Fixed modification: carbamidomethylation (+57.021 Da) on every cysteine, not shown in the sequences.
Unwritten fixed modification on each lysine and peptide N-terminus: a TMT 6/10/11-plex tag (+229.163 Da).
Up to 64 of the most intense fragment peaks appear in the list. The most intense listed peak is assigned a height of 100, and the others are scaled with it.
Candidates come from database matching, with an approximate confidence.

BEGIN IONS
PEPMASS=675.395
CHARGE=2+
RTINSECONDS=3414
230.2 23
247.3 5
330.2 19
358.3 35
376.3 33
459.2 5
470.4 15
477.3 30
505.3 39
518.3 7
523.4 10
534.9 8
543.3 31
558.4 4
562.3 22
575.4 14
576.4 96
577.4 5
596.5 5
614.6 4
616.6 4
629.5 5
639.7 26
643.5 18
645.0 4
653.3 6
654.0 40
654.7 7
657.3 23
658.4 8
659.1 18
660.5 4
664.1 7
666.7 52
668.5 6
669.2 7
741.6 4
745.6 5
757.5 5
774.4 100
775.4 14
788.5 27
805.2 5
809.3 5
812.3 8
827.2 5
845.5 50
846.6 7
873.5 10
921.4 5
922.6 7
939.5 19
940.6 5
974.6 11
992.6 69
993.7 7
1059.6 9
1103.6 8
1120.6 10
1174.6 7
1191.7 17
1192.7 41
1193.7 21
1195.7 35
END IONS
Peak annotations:
- 376.3: y1 +K
- 576.4: y3 +VT
- 788.5: y5 +PD
- 845.5: y6 +G
- 992.6: y7 +F
- 358.3: b1 +Q
- 505.3: b2 +F
- 562.3: b3 +G
- 774.4: b5 +PD
- 873.5: b6 +V
- 558.4: y3-H2O
- 757.5: b5-NH3
- 330.2: a1
- 477.3: y2 or a2
- 974.6: b7 or y7-H2O
- 666.7: precursor-H2O^2+
- 577.4: y3 iso1
- 775.4: b5 iso1
- 846.6: y6 iso1
- 993.7: y7 iso1
Sequence: QFGPDVTK
How sure: near certain
Runners-up: none in contention
PTMs: only the fixed ones
Elemental formula: C56[13C]8H102N12[15N]2O17
Calculated mass: 1348.7756 Da
Matched intensity: 55%
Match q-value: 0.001
Protein's organism: Homo sapiens
Precursor neutral mass: 1348.775 Da
Residues the ladder does not order: P4-D5

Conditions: Taxon: Homo sapiens. Sample conditions: fraction: 5. Cleaved with trypsin. Data were collected with CID fragmentation on Orbitrap Fusion Lumos. Fragments were measured at unit resolution, so match them within 0.5 m/z.